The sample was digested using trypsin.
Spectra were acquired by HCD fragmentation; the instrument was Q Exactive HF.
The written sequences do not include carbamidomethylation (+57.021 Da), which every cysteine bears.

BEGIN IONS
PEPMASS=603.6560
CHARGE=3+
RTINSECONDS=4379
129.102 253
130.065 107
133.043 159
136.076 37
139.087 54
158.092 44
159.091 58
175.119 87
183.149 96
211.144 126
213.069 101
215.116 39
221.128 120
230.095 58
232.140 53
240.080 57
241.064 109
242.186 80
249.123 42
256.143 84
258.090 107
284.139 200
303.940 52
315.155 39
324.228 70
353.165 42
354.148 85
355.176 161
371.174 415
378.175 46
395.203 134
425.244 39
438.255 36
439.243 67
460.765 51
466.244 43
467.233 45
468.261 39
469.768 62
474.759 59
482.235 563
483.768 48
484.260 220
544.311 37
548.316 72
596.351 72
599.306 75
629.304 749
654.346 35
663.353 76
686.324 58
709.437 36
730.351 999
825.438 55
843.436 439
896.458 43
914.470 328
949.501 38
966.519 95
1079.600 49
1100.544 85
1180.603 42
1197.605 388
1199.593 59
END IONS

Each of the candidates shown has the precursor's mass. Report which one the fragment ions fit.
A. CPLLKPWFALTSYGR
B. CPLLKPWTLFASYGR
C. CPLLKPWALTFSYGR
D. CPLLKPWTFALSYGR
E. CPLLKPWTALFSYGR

C
Ion types: b and y; matched: 12 for A, 12 for B, 19 for C, 12 for D and 14 for E.

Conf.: 99%
Identified fragments: 730.351 (y6) | 629.304 (y5) | 482.235 (y4) | 843.436 (y7) | 371.174 (b3) | 1197.605 (y10) | 914.470 (y8) | 484.260 (b4) | 284.139 (int. PW) | 355.176 (int. PWA) | 133.043 (a1) | 395.203 (y3) | 211.144 (int. PL) | 221.128 (int. TF-CO) | 258.090 (b2) | 183.149 (int. PL-CO) | 966.519 (b8) | 175.119 (y1) | 1100.544 (y9) | 256.143 (int. PW-CO) | 242.186 (int. LK) | 663.353 (y11++) | 599.306 (y10++) | 324.228 (int. PLL) | 439.243 (b7-H2O++) | 474.759 (b8-H2O++) | 230.095 (a2) | 159.091 (imm(W)) | 240.080 (b2-H2O) | 232.140 (y2) | 1079.600 (b9) | 483.768 (b8++) | 378.175 (y3-NH3) | 158.092 (y1-NH3) | 466.244 (b4-H2O) | 896.458 (y8-H2O) | 353.165 (b3-H2O) | 249.123 (int. TF) | 315.155 (y5++) | 215.116 (y2-NH3) | 468.261 (int. PWAL) | 949.501 (b8-NH3) | 136.076 (imm(Y)) | 654.346 (y11-H2O++)